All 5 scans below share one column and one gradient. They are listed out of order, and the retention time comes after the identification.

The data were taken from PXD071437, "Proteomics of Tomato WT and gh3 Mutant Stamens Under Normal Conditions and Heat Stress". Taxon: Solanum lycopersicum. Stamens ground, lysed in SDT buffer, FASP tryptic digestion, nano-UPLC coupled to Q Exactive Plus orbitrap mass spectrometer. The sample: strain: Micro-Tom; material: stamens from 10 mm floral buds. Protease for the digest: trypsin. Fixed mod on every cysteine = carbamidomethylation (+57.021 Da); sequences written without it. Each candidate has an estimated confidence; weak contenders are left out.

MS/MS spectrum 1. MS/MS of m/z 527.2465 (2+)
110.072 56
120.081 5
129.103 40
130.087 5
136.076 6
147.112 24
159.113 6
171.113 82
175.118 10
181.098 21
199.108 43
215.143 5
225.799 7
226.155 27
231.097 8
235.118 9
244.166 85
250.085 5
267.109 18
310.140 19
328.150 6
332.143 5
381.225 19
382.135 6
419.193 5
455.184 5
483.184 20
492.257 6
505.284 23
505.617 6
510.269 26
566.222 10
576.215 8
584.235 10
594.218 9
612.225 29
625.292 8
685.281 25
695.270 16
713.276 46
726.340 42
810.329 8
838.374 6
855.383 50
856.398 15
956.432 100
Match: PTETDEHPK [99%]
Labelled peaks:
956.432: y8
244.166: y2
171.113: a2
110.072: imm. H
855.383: y7
199.108: b2
726.340: y6
129.103: y1-H2O
226.155: y2-H2O
510.269: y4
147.112: y1
181.098: b2-H2O
483.184: int(TDEH)
381.225: y3
310.140: b3-H2O
267.109: int(EH)
235.118: int(HP)
810.329: b7
231.097: int(TE)
625.292: y5
328.150: b3
382.135: int(DEH)
492.257: y4-H2O
419.193: y7-H2O^2
332.143: int(TET)
130.087: y1-NH3
tR = 27.4 min

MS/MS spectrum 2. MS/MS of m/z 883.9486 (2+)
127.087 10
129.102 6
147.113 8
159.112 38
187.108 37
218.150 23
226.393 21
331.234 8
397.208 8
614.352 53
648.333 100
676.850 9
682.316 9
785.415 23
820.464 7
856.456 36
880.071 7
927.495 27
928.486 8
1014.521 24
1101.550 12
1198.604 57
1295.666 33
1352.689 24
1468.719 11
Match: SVIDGPPSSAAGNPGEIAK [99%]
Labelled peaks:
648.333: y14^2
1198.604: y13
614.352: y6
159.112: a2
187.108: b2
856.456: y9
1295.666: y14
927.495: y10
1352.689: y15
1014.521: y11
218.150: y2
785.415: y8
1101.550: y12
676.850: y15^2
331.234: y3
397.208: b4-H2O
147.113: y1
129.102: y1-H2O
tR = 50.5 min

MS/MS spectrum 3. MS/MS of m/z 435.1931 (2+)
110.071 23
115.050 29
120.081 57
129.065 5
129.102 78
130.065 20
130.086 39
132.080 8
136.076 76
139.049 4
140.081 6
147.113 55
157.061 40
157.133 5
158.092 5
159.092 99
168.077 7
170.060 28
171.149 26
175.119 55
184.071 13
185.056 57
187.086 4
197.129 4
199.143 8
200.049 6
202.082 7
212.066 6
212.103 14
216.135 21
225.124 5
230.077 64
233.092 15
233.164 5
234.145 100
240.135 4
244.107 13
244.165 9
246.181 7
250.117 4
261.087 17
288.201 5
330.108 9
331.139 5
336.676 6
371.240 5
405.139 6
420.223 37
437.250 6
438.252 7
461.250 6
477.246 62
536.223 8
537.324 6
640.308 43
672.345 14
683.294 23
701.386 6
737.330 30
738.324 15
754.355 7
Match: NDYGWSK [99%]
Labelled peaks:
234.145: y2
159.092: imm. W
129.102: y1-H2O
136.076: imm. Y
230.077: b2
477.246: y4
147.113: y1
640.308: y5
130.086: y1-NH3
420.223: y3
737.330: y6-H2O
216.135: y2-H2O
244.107: int(GW)
202.082: a2
212.066: b2-H2O
331.139: int(GWS)
tR = 38.6 min

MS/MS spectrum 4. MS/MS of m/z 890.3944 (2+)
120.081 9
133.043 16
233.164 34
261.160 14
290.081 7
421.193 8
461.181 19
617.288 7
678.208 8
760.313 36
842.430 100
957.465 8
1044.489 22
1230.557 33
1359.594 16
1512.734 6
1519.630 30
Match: FICEGESDPKRPNAC [99%]
Labelled peaks:
842.430: y7
760.313: y13^2
233.164: a2
1230.557: y11
1519.630: y13
1044.489: y9
461.181: y4
133.043: imm. C(cam)
1359.594: y12
261.160: b2
120.081: imm. F
421.193: b3
957.465: y8
617.288: y5
290.081: int(CE)
tR = 33.9 min

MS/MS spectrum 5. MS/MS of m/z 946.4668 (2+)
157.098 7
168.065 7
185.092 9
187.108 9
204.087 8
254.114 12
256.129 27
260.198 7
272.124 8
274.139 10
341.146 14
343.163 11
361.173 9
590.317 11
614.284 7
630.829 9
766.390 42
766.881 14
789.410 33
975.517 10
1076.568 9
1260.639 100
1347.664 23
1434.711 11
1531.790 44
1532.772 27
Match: SSVSPSSPSTSVAQSQDLK [99%]
Labelled peaks:
1260.639: y12
1531.790: y15
766.390: y15^2
789.410: y7
256.129: b3-H2O
1347.664: y13
254.114: int(SPS-H2O)
590.317: y5
343.163: b4-H2O
1434.711: y14
975.517: y9
274.139: b3
185.092: int(SP)
630.829: y12^2
361.173: b4
1076.568: y10
187.108: int(SV)
272.124: int(SPS)
614.284: b7-H2O
260.198: y2
157.098: int(SP-CO)
tR = 40.9 min